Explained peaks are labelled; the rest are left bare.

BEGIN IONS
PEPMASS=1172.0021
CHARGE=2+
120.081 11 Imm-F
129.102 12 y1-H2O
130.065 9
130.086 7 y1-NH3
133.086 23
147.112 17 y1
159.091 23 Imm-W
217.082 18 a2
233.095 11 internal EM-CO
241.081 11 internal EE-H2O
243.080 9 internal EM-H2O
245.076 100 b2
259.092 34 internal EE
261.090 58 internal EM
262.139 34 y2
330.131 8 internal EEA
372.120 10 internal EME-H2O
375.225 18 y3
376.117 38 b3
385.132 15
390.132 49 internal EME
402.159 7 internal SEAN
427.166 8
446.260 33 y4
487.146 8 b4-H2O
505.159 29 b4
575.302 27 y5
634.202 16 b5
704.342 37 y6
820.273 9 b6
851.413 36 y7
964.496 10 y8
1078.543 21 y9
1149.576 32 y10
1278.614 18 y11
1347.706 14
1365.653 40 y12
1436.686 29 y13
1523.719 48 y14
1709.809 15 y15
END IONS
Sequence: DEMEEWSASEANLFEEALDK
Est. probability: 0.99
Mods: none
Theoretical neutral mass: 2341.9896 Da
Share of listed intensity explained: 93%
Backbone bonds with an ion: 18 of 19
Observed mass: 2341.990 Da
Order not shown by the fragments: D1-E2

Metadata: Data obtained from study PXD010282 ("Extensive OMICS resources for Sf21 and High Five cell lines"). Species listed for the study: Spodoptera frugiperda and Trichoplusia ni. The sample: strain: Sf21; material: cells; extract: tryptic peptides, high pH reversed-phase prefractionated; method: MaxQuant Andromeda peak list, HCD FTMS. The protease used was trypsin. The peak lists were processed by MaxQuant, which moves fragments of known charge to their 1+ m/z.